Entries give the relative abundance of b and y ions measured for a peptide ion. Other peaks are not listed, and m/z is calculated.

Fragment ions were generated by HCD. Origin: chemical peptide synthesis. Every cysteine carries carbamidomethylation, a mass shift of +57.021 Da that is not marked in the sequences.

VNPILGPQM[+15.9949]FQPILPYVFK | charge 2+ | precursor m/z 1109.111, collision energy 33
147.113 [131] (y1+);
214.119 [821] (b2+);
294.181 [358] (y2+);
311.171 [456] (b3+);
393.250 [216] (y3+);
424.255 [224] (b4+);
537.340 [42] (b5+);
556.313 [63] (y4+);
594.361 [44] (b6+);
653.366 [1000] (y5+);
766.450 [298] (y6+);
812.434 [46] (y13++);
840.945 [19] (y14++);
879.534 [19] (y7+);
976.587 [658] (y8+);
1104.645 [63] (y9+);
1241.635 [20] (b11+);
1251.714 [72] (y10+);
1451.771 [17] (b13+);
1623.860 [52] (y13+);
1680.882 [108] (y14+);
1793.966 [33] (y15+)

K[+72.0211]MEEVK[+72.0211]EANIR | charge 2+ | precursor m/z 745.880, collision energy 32
175.119 [392] (y1+);
288.203 [101] (y2+);
332.164 [515] (b2+);
401.725 [13] (y6++);
402.246 [150] (y3+);
451.259 [33] (y7++);
461.206 [408] (b3+);
473.283 [284] (y4+);
580.301 [10] (y9++);
590.249 [146] (b4+);
602.326 [430] (y5+);
689.317 [47] (b5+);
802.442 [671] (y6+);
889.434 [38] (b6+);
901.510 [379] (y7+);
1018.476 [12] (b7+);
1030.553 [296] (y8+);
1089.513 [9] (b8+);
1159.595 [1000] (y9+);
1290.636 [279] (y10+);
1316.640 [8] (b10+)

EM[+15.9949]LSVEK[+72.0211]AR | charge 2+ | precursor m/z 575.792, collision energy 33
175.119 [366] (y1+);
246.156 [90] (y2+);
277.085 [250] (b2+);
390.169 [35] (b3+);
446.272 [254] (y3+);
575.315 [609] (y4+);
674.383 [485] (y5+);
761.415 [1000] (y6+);
874.499 [866] (y7+)

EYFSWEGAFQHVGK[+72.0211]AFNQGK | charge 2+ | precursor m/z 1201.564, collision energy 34
147.113 [132] (y1+);
204.134 [323] (y2+);
293.113 [959] (b2+);
332.193 [241] (y3+);
440.182 [133] (b3+);
446.236 [531] (y4+);
527.214 [103] (b4+);
593.304 [490] (y5+);
664.341 [384] (y6+);
864.457 [161] (y7+);
921.479 [1000] (y8+);
1020.547 [464] (y9+);
1157.606 [511] (y10+);
1432.733 [180] (y12+);
1560.792 [303] (y14+);
1689.834 [193] (y15+)

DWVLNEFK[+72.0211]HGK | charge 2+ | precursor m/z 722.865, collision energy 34
147.113 [51] (y1+);
204.134 [81] (y2+);
302.114 [1000] (b2+);
341.193 [313] (y3+);
401.182 [218] (b3+);
466.235 [24] (y7++);
514.266 [23] (b4+);
522.777 [32] (y8++);
541.309 [122] (y4+);
572.311 [44] (y9++);
688.378 [150] (y5+);
817.420 [131] (y6+);
931.463 [416] (y7+);
1044.547 [508] (y8+);
1143.616 [212] (y9+)

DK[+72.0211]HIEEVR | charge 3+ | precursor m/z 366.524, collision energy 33
137.597 [3] (y2++);
175.119 [601] (y1+);
227.108 [12] (b3++);
274.187 [1000] (y2+);
316.150 [33] (b2+);
323.182 [9] (y5++);
348.172 [118] (b5++);
391.711 [170] (y6++);
403.230 [539] (y3+);
453.209 [282] (b3+);
491.769 [13] (y7++);
532.273 [674] (y4+);
566.293 [18] (b4+);
645.357 [447] (y5+);
695.336 [8] (b5+);
782.416 [73] (y6+)

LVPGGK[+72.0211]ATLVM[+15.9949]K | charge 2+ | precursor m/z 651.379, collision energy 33
147.113 [145] (y1+);
213.160 [74] (b2+);
294.148 [226] (y2+);
310.213 [21] (b3+);
393.217 [76] (y3+);
398.732 [21] (b8++);
506.301 [37] (y4+);
545.302 [1000] (y10++);
607.348 [68] (y5+);
678.385 [78] (y6+);
796.456 [124] (b8+);
878.502 [24] (y7+);
935.523 [50] (y8+);
992.544 [152] (y9+);
1089.597 [246] (y10+)

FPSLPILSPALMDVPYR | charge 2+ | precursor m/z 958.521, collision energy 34
175.119 [106] (y1+);
245.128 [209] (b2+);
332.160 [361] (b3+);
435.235 [179] (y3+);
445.245 [90] (b4+);
534.303 [607] (y4+);
542.297 [19] (b5+);
649.330 [32] (y5+);
655.381 [32] (b6+);
780.371 [43] (y6+);
893.455 [29] (y7+);
964.492 [21] (y8+);
1061.545 [469] (y9+);
1148.577 [438] (y10+);
1261.661 [322] (y11+);
1374.745 [98] (y12+);
1471.798 [1000] (y13+);
1584.882 [25] (y14+);
1671.914 [72] (y15+)

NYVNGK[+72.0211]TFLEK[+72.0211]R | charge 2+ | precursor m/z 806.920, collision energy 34
175.119 [180] (y1+);
278.114 [453] (b2+);
375.235 [281] (y2+);
377.182 [328] (b3+);
491.225 [10] (b4+);
504.278 [186] (y3+);
548.246 [21] (b5+);
617.362 [170] (y4+);
764.430 [249] (y5+);
865.478 [571] (y6+);
1065.594 [144] (y7+);
1122.615 [522] (y8+);
1236.658 [1000] (y9+);
1335.727 [416] (y10+)

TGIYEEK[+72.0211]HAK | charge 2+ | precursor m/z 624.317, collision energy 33
147.113 [58] (y1+);
159.076 [137] (b2+);
218.150 [76] (y2+);
272.160 [207] (b3+);
342.687 [2] (y5++);
355.209 [208] (y3+);
407.209 [11] (y6++);
435.224 [20] (b4+);
488.740 [242] (y7++);
515.746 [1] (b8++);
545.282 [71] (y8++);
551.264 [5] (b9++);
555.325 [149] (y4+);
564.266 [12] (b5+);
573.793 [73] (y9++);
684.367 [247] (y5+);
693.309 [7] (b6+);
813.410 [485] (y6+);
893.425 [6] (b7+);
976.473 [1000] (y7+);
1030.484 [19] (b8+);
1089.557 [75] (y8+);
1101.521 [17] (b9+);
1146.579 [47] (y9+)

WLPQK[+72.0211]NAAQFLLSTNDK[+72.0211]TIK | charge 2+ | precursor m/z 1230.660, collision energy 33
147.113 [177] (y1+);
300.171 [158] (b2+);
361.245 [184] (y3+);
561.361 [382] (y4+);
676.377 [154] (y11++);
676.388 [154] (y5+);
790.430 [145] (y6+);
891.478 [397] (y7+);
978.510 [1000] (y8+);
1081.079 [316] (y18++);
1091.594 [723] (y9+);
1204.678 [643] (y10+);
1351.747 [622] (y11+);
1479.805 [272] (y12+);
1550.842 [326] (y13+);
1621.880 [307] (y14+);
1735.922 [250] (y15+);
1936.039 [125] (y16+)

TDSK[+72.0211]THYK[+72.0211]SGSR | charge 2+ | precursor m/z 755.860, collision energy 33
175.119 [114] (y1+);
217.082 [182] (b2+);
262.151 [41] (y2+);
319.172 [176] (y3+);
406.204 [382] (y4+);
453.725 [341] (y7++);
504.249 [134] (y8++);
604.307 [206] (y9++);
605.278 [70] (b5+);
606.321 [539] (y5+);
647.823 [876] (y10++);
705.336 [136] (y11++);
742.337 [99] (b6+);
769.384 [835] (y6+);
905.400 [148] (b7+);
906.443 [1000] (y7+);
1007.490 [847] (y8+);
1105.516 [66] (b8+);
1207.607 [78] (y9+);
1294.639 [169] (y10+)

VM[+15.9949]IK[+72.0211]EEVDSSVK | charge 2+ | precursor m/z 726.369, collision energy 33
147.113 [708] (y1+);
247.111 [880] (b2+);
360.195 [167] (b3+);
420.245 [255] (y4+);
535.272 [196] (y5+);
560.266 [149] (b9++);
634.341 [191] (y6+);
763.383 [317] (y7+);
892.426 [730] (y8+);
1092.542 [630] (y9+);
1205.626 [1000] (y10+)

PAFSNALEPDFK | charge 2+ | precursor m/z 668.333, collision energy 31
147.113 [394] (y1+);
169.097 [1000] (b2+);
294.181 [492] (y2+);
316.166 [145] (b3+);
403.198 [79] (b4+);
409.208 [38] (y3+);
467.237 [21] (y8++);
506.261 [624] (y4+);
517.241 [57] (b5+);
588.278 [143] (b6+);
635.304 [140] (y5+);
701.362 [23] (b7+);
748.388 [180] (y6+);
819.425 [92] (y7+);
830.404 [56] (b8+);
927.457 [20] (b9+);
933.468 [115] (y8+);
1020.500 [293] (y9+);
1042.484 [30] (b10+);
1167.568 [240] (y10+);
1238.605 [124] (y11+)